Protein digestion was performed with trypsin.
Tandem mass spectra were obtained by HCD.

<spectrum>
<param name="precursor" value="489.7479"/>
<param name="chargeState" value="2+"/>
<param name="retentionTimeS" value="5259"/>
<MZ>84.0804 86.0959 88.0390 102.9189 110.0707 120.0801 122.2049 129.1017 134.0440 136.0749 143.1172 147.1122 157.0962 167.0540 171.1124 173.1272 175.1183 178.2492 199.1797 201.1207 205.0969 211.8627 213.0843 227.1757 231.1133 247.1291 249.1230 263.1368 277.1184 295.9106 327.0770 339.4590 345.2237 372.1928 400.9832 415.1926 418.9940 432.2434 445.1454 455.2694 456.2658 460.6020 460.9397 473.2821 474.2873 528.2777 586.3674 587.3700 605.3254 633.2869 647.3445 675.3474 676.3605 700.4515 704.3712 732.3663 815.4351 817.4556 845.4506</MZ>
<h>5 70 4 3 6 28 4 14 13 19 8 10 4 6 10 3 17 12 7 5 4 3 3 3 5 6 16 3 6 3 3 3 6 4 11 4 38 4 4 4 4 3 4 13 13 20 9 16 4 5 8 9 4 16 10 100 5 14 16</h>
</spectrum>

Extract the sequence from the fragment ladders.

The precursor ion (m/z 489.7479, charge 2+) has a neutral mass of 977.481 Da.

b series (read from the N-terminus; start 1.007, a proton):
b ion 415.1926: +414.1853 = a gap of unknown composition
b ion 528.2777: +113.0851 = L/I
b ion 675.3474: +147.0697 = F
b ion 732.3663: +57.0189 = G
b ion 845.4506: +113.0843 = L/I
Gap from the last b ion to MH+ - H2O: 115.03 = D

That gives <gap 414.1853>LFGLD; these steps do not settle the rest. L stands for leucine or isoleucine, which have the same mass.

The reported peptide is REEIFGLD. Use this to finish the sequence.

The gap of 414.1853 is REE, calculated 414.186.
Peptide mass: 977.482 Da (calculated).

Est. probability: 95%
Fragment assignments: 732.3663 = b6; 86.0959 = imm(L/I); 120.0801 = imm(F); 528.2777 = b4; 845.4506 = b7; 817.4556 = a7; 134.0440 = y1; 171.1124 = int GL; 704.3712 = a6; 675.3474 = b5; 143.1172 = int GL-28; 247.1291 = y2; 88.0390 = imm(D); 415.1926 = b3; 205.0969 = int FG